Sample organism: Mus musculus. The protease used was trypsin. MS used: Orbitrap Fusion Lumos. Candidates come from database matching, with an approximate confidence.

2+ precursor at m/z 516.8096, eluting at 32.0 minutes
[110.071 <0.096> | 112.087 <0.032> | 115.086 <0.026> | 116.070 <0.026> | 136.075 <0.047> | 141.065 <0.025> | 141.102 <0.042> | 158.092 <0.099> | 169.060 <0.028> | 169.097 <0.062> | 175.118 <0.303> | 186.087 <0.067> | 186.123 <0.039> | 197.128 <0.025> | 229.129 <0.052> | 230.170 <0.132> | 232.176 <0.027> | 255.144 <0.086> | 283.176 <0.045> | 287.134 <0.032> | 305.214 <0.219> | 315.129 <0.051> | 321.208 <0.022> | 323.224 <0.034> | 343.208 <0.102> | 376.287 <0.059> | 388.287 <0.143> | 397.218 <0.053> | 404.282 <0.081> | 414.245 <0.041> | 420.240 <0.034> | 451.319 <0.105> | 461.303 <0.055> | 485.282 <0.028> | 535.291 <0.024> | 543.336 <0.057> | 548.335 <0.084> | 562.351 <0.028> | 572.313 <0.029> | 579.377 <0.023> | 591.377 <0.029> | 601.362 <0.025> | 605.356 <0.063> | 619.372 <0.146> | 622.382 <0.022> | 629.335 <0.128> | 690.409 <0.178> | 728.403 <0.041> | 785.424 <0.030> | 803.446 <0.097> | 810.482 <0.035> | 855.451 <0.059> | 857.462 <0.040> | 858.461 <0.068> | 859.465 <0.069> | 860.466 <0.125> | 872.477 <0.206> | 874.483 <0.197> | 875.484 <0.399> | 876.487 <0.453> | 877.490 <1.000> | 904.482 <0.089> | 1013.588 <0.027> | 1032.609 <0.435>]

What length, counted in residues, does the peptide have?
8 residues.

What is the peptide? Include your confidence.
(tmtpro)-VGSAAPAR (0.99)

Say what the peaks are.
imm(R-NH3) (112.087); y1-NH3 (158.092); y1 (175.118); y2-NH3 (229.129); int. GSAA (287.134); cleaved tag (305.214); y3 (343.208); a1 (376.287); y4-NH3 (397.218); b1 (404.282); y4 (414.245); b2 (461.303); y5 (485.282); b3 (548.335); y6 (572.313); a4 (591.377); b4-H2O (601.362); b4 (619.372); y7 (629.335); b5 (690.409); precursor (1032.609)

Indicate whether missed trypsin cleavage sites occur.
The peptide contains none.

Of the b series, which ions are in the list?
b1, b2, b3, b4 and b5.